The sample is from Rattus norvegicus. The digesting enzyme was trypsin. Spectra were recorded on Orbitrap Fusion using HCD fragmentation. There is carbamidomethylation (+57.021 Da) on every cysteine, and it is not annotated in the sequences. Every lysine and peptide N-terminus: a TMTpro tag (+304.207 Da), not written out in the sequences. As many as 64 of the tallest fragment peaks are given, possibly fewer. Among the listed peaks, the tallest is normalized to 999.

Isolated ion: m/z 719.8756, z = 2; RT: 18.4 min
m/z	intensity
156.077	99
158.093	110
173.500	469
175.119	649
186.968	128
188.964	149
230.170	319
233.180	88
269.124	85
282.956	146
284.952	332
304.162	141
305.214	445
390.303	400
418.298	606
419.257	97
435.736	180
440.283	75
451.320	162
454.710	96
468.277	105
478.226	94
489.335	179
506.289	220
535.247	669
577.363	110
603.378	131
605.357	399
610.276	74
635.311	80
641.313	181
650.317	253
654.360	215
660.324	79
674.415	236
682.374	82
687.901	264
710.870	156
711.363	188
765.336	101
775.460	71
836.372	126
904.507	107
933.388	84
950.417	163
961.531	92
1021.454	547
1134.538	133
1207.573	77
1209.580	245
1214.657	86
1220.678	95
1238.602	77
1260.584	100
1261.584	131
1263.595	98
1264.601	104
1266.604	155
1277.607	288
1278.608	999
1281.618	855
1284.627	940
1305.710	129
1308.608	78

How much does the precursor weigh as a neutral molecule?
The m/z less the proton mass (1.00728), all multiplied by 2, is 1437.737 Da.

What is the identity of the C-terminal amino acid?
The residue is arginine (R).

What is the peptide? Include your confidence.
  IANATEGSSER (confidence 0.99)

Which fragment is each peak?
y1 175.119 | y2 304.162 | y4 478.226 | y5 535.247 | y7 765.336 | y8 836.372 | y9 950.417 | y10 1021.454 | b1 418.298 | b2 489.335 | b3 603.378 | b4 674.415 | b5 775.460 | b6 904.507 | b7 961.531 | y1-NH3 158.093 | y9-NH3 933.388 | a1 390.303 | parent-H2O^2 710.870 | parent-NH3^2 711.363 | tag ion 305.214

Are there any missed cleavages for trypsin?
Missed cleavages: none.

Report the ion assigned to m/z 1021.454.
The peak at m/z 1021.454 is assigned to y10, which represents the last 10 residues (ANATEGSSER), charge 1+.